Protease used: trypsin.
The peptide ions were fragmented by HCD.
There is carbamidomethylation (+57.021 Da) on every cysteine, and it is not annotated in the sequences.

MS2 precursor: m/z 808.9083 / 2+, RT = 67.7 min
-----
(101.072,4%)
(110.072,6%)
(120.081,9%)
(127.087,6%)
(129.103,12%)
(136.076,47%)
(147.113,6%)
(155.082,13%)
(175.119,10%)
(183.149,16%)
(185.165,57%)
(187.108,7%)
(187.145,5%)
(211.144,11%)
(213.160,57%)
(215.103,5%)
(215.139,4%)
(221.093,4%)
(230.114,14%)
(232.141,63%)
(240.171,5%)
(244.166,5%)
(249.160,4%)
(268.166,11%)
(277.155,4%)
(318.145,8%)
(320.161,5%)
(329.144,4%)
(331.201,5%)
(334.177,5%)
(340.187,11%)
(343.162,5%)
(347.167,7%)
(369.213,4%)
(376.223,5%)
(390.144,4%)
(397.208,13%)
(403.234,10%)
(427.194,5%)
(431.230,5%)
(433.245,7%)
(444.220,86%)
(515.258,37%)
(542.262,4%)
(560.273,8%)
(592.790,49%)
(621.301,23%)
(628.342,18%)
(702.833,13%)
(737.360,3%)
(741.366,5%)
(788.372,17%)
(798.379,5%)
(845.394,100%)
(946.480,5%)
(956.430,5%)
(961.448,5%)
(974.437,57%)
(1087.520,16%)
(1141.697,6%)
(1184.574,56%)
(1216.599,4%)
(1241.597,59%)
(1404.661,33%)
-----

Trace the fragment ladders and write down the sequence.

Charge 2+ and m/z 808.9083 put the neutral mass of the precursor at 1615.802 Da.

y series read C-terminus first; origin at water plus a proton (19.018):
y1 175.119: +156.101 = R
y2 232.141: +57.022 = G
y3 347.167: +115.026 = a mass that would fit D
y4 444.220: +97.053 = P
y5 515.258: +71.038 = A
y6 628.342: +113.084 = L/I
y7 788.372: +160.030 = C(+57.02)
y8 845.394: +57.022 = G
y9 974.437: +129.043 = E
y10 1087.520: +113.083 = L/I
y11 1184.574: +97.054 = P
y12 1241.597: +57.023 = G
y13 1404.661: +163.064 = Y
Step from the last y ion to MH+: 212.15 = a gap that may be L/I + V (this step gives no order)

For the b series, read from the N-terminus and start from a proton (1.007):
b2 213.160: +212.153 = a gap that may be L/I + V (this step gives no order)
b3 376.223: +163.063 = Y
b4 433.245: +57.022 = G

That gives <gap 212.153>YGPLEGCLAP<gap 115.026>GR; these steps do not settle the rest. L is written for L/I.

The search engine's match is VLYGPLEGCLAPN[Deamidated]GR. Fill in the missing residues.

The gap of 212.153 is VL, calculated 212.152.
The gap of 115.026 is N[Deamidated], calculated 115.027.
Calculated mass 1615.803 Da; observed 1615.802 Da.

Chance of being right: 99%
Ion assignments:
127.087 internal GP-CO
136.076 Imm-Y
155.082 internal GP
175.119 y1
183.149 internal PL-CO
185.165 a2
211.144 internal PL
213.160 b2
221.093 internal YG
232.141 y2
249.160 internal LY-CO
268.166 internal GPL
277.155 internal LY
318.145 internal YGP
334.177 internal LYG
340.187 internal PLE
347.167 y3
376.223 b3
397.208 internal GPLE
427.194 y4-NH3
431.230 internal LYGP
433.245 b4
444.220 y4
515.258 y5
592.790 y11^2+
621.301 y12^2+
628.342 y6
702.833 y13^2+
788.372 y7
845.394 y8
956.430 y9-H2O
974.437 y9
1087.520 y10
1184.574 y11
1241.597 y12
1404.661 y13